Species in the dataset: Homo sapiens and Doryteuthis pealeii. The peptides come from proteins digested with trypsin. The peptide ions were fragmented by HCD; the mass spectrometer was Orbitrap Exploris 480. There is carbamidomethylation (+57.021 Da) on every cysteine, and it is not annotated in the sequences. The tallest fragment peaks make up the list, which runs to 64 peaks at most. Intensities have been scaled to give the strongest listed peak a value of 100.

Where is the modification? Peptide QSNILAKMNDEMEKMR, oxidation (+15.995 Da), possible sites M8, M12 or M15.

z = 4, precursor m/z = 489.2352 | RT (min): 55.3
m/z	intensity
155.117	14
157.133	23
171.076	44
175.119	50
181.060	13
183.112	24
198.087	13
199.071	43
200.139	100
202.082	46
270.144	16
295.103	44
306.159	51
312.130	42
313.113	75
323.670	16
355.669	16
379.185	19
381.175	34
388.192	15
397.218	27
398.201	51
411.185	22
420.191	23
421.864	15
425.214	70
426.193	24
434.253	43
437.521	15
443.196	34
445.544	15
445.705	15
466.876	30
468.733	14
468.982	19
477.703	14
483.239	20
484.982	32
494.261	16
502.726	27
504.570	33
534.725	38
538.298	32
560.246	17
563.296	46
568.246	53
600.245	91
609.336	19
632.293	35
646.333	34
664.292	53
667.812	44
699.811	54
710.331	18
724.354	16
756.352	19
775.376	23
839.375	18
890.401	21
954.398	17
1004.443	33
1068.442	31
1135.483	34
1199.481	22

Modified at M12: QSNILAKMNDEM[Oxidation]EKMR. Agreement with y_2 at 306.159, y_3 at 434.253 and y_4 at 563.296 is found for M12 but not for M15. Localization to M12 is in line with y_6^2 at 420.191, y_8^2 at 534.725 and y_8 at 1068.442; localization to M8 is not.

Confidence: very high, 99%
Fragment matches: 175.12 y_1; 198.09 b_2-H2O; 199.07 b_2-NH3; 200.14 internal AK; 202.08 internal SN; 306.16 y_2; 312.13 b_3-H2O; 313.11 b_3-NH3; 323.67 y_5-CH4SO^2; 355.67 y_5^2; 388.19 y_6-CH4SO^2; 411.19 y_6-H2O^2; 420.19 y_6^2; 425.21 b_4-H2O; 426.19 b_4-NH3; 434.25 y_3; 443.20 y_10^3; 445.71 y_7-CH4SO^2; 466.88 y_11^3; 477.70 y_7^2; 484.98 prec-NH3^4; 502.73 y_8-CH4SO^2; 504.57 y_12^3; 534.73 y_8^2; 538.30 b_5-H2O; 563.30 y_4; 568.25 y_9-CH4SO^2; 600.25 y_9^2; 609.34 b_6-H2O; 632.29 y_10-CH4SO^2; 646.33 y_5-CH4SO; 664.29 y_10^2; 667.81 y_11-CH4SO^2; 699.81 y_11^2; 710.33 y_5; 724.35 y_12-CH4SO^2; 756.35 y_12^2; 775.38 y_6-CH4SO; 839.38 y_6; 890.40 b_15^2; 954.40 y_7; 1004.44 y_8-CH4SO; 1068.44 y_8; 1135.48 y_9-CH4SO; 1199.48 y_9